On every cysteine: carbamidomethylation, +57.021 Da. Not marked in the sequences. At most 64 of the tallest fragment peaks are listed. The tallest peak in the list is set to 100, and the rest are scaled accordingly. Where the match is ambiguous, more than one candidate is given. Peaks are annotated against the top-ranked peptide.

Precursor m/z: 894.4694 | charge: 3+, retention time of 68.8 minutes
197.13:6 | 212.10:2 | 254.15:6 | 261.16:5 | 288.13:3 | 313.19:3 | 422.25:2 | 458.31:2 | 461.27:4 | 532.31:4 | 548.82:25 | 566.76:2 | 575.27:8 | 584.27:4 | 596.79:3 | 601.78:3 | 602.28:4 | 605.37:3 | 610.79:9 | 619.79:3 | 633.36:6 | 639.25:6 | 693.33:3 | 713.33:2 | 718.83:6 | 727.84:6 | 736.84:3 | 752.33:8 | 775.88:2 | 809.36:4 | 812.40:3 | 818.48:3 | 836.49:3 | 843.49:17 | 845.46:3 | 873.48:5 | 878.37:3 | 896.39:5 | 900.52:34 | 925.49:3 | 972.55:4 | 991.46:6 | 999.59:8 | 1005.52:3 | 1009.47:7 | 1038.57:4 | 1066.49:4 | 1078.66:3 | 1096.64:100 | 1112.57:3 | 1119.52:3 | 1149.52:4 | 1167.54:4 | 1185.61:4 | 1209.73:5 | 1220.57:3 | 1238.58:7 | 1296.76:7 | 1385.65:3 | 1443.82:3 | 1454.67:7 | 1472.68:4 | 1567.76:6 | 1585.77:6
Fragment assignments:
y3	261.16
y5	461.27
y6	532.31
y7	633.36
y9	843.49
y9(2+)	422.25
y10	900.52
y11	999.59
y12	1096.64
y12(2+)	548.82
y13	1209.73
y13(2+)	605.37
y14	1296.76
y15	1443.82
b6	639.25
b7	752.33
b8	809.36
b9	896.39
b10	1009.47
b11	1066.49
b12	1167.54
b12(2+)	584.27
b13	1238.58
b13(2+)	619.79
b14	1385.65
b14(2+)	693.33
b15	1472.68
b15(2+)	736.84
b16	1585.77
b9-H2O	878.37
b10-H2O	991.46
b12-H2O	1149.52
b12-H2O(2+)	575.27
b13-H2O	1220.57
b13-H2O(2+)	610.79
b15-H2O	1454.67
b15-H2O(2+)	727.84
b16-H2O	1567.76
PV internal	197.13
PVG internal	254.15
Proposed peptides: {"SDHNGQLGSLGTAFSLPVGPLTASIGGK": "very high"}
Modifications: none
Formula: C117H189N33O39
Error: +1.6 ppm
Explained intensity: 82%
Bond coverage: 18 of 27
Source protein: Porin (GPY51_13845, A0A6L9JKZ2)
Protein positions: 55-82
Measured neutral mass: 2680.386 Da

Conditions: The sample was prepared from Photorhabdus laumondii. The digest was prepared with trypsin. Data acquired on Q Exactive.